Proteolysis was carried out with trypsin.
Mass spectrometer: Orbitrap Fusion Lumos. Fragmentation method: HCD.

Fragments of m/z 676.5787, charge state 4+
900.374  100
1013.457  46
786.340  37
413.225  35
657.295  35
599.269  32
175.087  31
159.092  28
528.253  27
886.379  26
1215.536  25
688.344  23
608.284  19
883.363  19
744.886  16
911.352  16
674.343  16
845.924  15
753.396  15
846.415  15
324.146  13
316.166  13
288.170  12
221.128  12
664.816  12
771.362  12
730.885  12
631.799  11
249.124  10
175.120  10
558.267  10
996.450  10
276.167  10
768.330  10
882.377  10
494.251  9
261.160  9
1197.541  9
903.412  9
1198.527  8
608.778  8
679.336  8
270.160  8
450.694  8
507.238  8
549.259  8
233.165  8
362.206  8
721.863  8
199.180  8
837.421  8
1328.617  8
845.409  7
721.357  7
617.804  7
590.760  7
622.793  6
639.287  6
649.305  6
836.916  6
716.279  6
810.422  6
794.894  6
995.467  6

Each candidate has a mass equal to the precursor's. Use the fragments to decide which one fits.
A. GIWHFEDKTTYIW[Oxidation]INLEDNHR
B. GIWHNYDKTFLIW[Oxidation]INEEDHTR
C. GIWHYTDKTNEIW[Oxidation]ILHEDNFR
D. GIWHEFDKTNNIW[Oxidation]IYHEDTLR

B, peptide GIWHNYDKTFLIW[Oxidation]INEEDHTR.

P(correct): 90%
Assignments: imm W = 159.092, y(1) = 175.120, int(TF-CO) = 221.128, int(FL-CO) = 233.165, int(TF) = 249.124, int(FL) = 261.160, y(2) = 276.167, int(IW[Oxidation]-CO) = 288.170, int(IW[Oxidation]) = 316.166, int(WH) = 324.146, int(TFL) = 362.206, y(3) = 413.225, y(7)++ = 450.694, b(4) = 494.251, y(8)++ = 507.238, y(4) = 528.253, b(9)-H2O++ = 549.259, b(9)++ = 558.267, y(9)-H2O++ = 599.269, b(5) = 608.284, b(10)-H2O++ = 622.793, b(10)++ = 631.799, y(5)-H2O = 639.287, y(5) = 657.295, y(10)++ = 664.816, b(11)-H2O++ = 679.336, b(11)++ = 688.344, y(11)++ = 721.357, y(11)++ 13C = 721.863, b(12)++ = 744.886, y(6)-H2O = 768.330, b(6) = 771.362, y(6) = 786.340, y(12)++ = 794.894, b(13)-H2O++ = 836.916, b(13)-NH3++ = 837.421, y(13)++ = 845.409, b(13)++ = 845.924, y(7)-H2O = 882.377, y(7)-NH3 = 883.363, b(7) = 886.379, y(7) = 900.374, y(8)-H2O = 995.467, y(8) = 1013.457, y(9)-H2O = 1197.541, y(9)-NH3 = 1198.527, y(9) = 1215.536, y(10) = 1328.617